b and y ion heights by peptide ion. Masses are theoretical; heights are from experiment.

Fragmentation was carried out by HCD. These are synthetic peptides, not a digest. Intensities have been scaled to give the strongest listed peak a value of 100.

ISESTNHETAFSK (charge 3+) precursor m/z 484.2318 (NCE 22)
147.113 1 y1
201.123 12 b2
234.145 1 y2
410.203 1 y7^2
517.749 3 y9^2
518.246 2 b5
553.298 1 y5
561.265 9 y10^2
625.786 42 y11^2
669.302 100 y12^2

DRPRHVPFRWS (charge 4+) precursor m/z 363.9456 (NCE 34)
106.050 10 y1
221.454 10 b5^3
263.148 25 b4^2
272.135 6 b2
292.129 3 y2
331.678 100 b5^2
346.679 25 y5^2
362.198 1 y8^3
369.188 1 b3
381.212 46 b6^2
387.884 18 b9^3
429.738 1 b7^2
448.230 26 y3
449.911 1 b10^3
503.272 4 b8^2
525.289 27 b4
581.323 1 b9^2
595.299 43 y4
662.348 2 b5
692.352 31 y5

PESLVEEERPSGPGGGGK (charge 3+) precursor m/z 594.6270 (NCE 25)
147.113 3 y1
204.134 1 y2
227.103 32 b2
261.156 1 y3
314.135 10 b3
318.177 1 y4
357.182 1 y9^2
427.219 5 b4
435.233 2 y10^2
499.754 12 y11^2
526.287 4 b5
535.262 4 b9^2
564.276 9 y12^2
628.797 24 y13^2
655.330 2 b6
678.331 31 y14^2
713.358 5 y9
734.873 16 y15^2
778.389 100 y16^2
784.372 3 b7
789.873 1 b16^2
818.384 2 b17^2
842.910 29 y17^2